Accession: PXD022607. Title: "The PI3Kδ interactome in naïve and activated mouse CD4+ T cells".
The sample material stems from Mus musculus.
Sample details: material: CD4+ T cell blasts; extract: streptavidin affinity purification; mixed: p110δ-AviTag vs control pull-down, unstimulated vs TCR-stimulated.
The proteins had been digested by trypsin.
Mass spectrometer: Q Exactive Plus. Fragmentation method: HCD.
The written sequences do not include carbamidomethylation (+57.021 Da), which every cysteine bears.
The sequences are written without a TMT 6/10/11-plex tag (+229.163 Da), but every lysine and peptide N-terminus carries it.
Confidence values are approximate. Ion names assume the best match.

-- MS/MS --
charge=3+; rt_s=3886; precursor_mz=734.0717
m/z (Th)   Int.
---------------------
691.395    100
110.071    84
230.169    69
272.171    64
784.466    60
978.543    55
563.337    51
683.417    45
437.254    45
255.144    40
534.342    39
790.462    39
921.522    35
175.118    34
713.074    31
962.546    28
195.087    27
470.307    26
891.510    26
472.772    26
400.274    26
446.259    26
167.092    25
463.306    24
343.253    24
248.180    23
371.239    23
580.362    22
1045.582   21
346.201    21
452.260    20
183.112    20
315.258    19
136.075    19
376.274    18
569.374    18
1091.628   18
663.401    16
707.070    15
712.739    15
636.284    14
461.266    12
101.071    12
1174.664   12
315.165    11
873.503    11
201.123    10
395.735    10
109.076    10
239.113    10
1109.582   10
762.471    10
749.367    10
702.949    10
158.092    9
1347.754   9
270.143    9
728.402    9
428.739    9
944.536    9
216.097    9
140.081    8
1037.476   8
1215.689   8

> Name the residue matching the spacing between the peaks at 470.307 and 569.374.
They sit 99.067 apart, and that matches valine (V) (residue mass 99.068).

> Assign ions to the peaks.
mz,ion
101.071,immonium Q
110.071,immonium H
136.075,immonium Y
158.092,y1-NH3
167.092,int(GH-CO)
175.118,y1
183.112,int(VT-H2O)
195.087,int(GH)
201.123,int(VT)
216.097,int(TN)
230.169,tag ion
239.113,int(HT)
255.144,y2-NH3
272.171,y2
315.165,int(TNV)
315.258,a1
343.253,b1
371.239,y3
400.274,b2
452.260,y8-H2O++
461.266,y8++
470.307,y4
563.337,b3
569.374,y5
663.401,a4
683.417,y6
691.395,b4
712.739,p-CH4SO+++
713.074,p-CH4SO+++ 13C
728.402,p-NH3+++
762.471,a5
784.466,y7
790.462,b5
873.503,b6-H2O
891.510,b6
921.522,y8
944.536,b7-H2O
962.546,b7
978.543,y9
1045.582,b8-CH4SO
1091.628,y10
1109.582,b8
1174.664,y11-CH4SO
1215.689,b10-CH4SO

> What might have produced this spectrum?
IGYQVTAM(+15.99)IGHTNVVVPR, probability 0.99